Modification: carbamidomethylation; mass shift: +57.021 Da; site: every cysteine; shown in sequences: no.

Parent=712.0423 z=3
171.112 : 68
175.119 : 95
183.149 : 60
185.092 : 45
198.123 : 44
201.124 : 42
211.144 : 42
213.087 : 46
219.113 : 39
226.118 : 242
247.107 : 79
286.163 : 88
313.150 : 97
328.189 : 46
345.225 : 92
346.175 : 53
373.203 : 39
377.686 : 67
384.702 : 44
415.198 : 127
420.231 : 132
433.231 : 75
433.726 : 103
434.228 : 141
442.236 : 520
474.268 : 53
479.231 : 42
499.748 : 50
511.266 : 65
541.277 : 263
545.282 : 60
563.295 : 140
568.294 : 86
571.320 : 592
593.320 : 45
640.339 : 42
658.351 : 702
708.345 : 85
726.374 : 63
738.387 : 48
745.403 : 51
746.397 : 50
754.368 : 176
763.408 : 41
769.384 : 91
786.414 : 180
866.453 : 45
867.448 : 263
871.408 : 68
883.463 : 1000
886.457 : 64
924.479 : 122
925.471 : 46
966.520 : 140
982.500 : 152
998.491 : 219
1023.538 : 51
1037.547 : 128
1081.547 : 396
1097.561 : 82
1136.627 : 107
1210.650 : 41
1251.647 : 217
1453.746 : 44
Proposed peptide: GIPLYHGWLVDPQSPEAVR
Match confidence: near certain
Modifications: none
Formula: C99H148N26O27
Precursor mass error: +2.0 ppm
Matched intensity: 69%
Cleavages seen: 13 of 18
Protein match: Ubiquitin carboxyl-terminal hydrolase MINDY-1 (MINDY1, Q8N5J2)
Residues: 233-251
Residues the ladder does not order: G1-I2, P3-H6, A17-V18
Annotation: 175.119 = y1 | 345.225 = y3 | 474.268 = y4 | 571.320 = y5 | 286.163 = y5^2 | 658.351 = y6 | 786.414 = y7 | 883.463 = y8 | 442.236 = y8^2 | 998.491 = y9 | 499.748 = y9^2 | 1097.561 = y10 | 1210.650 = y11 | 1453.746 = y13 | 982.500 = y17^2 | 171.112 = b2 | 738.387 = b7 | 924.479 = b8 | 1037.547 = b9 | 1136.627 = b10 | 1251.647 = b11 | 640.339 = y6-H2O | 769.384 = y7-NH3 | 384.702 = y7-H2O^2 | 433.231 = y8-H2O^2 | 433.726 = y8-NH3^2 | 925.471 = y16-NH3^2 | 183.149 = IP-CO internal | 185.092 = SP internal | 198.123 = PQ-CO internal | 211.144 = IP internal | 213.087 = DP internal | 226.118 = PQ internal | 313.150 = PQS internal | 328.189 = LVD internal | 511.266 = PLYH internal | 754.368 = PLYHGW internal

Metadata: Source species: Homo sapiens. Conditions of this sample: material: peripheral blood mononuclear cell nuclear extract; treatment: none (nuclear proteome); extract: nuclear extract, FASP digest; method: label-free, SAX fractionation; fraction: SAX pH 5. Fragmented by HCD.